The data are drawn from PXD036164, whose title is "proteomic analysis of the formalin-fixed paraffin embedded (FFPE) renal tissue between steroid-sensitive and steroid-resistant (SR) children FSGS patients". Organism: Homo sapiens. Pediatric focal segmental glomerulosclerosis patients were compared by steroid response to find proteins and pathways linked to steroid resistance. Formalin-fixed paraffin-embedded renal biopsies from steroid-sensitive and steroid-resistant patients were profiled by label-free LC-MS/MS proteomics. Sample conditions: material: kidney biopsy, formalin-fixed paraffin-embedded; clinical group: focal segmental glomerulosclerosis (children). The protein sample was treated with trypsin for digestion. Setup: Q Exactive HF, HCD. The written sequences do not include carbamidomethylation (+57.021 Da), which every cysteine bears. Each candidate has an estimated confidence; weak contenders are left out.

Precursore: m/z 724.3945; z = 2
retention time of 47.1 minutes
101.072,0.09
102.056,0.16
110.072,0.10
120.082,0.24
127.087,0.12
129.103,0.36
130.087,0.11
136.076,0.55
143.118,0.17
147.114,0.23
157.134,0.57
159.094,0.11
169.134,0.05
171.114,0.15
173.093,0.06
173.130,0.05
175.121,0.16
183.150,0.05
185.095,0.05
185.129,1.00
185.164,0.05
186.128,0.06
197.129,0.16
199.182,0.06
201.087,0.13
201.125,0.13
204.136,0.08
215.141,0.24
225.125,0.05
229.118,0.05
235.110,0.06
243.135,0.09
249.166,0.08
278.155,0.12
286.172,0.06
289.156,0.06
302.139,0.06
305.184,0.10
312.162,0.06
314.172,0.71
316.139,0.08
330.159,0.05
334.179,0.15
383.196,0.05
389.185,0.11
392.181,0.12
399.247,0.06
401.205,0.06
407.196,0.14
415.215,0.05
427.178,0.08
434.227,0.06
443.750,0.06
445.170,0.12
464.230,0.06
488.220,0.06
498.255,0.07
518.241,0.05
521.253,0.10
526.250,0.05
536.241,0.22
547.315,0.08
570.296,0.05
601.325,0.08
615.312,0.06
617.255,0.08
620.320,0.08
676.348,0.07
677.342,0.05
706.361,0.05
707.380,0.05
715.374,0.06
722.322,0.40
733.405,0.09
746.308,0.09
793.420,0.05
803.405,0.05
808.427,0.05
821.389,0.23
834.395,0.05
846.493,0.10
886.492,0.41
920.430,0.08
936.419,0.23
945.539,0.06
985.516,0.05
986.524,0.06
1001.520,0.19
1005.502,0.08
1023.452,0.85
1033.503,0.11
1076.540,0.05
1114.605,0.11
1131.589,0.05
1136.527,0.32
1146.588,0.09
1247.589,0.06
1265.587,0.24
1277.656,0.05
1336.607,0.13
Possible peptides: {"VAYLDPLELSE(me)GK": "very likely"}
Modifications: methylation on E11
Formula: C66H106N14O22
Matched intensity: 22%
Backbone bonds with an ion: 9 of 12
Precursor neutral mass: 1446.774 Da
Fragment ions: 102.056 is imm E; 129.103 is y1-18; 130.087 is y1-17; 136.076 is imm Y; 143.118 is a2; 147.114 is y1; 171.114 is b2; 204.136 is y2; 334.179 is b3; 434.227 is y4; 443.750 is y8^2+; 547.315 is y5; 676.348 is y6; 886.492 is y8; 1001.520 is y9; 1114.605 is y10; 1277.656 is y11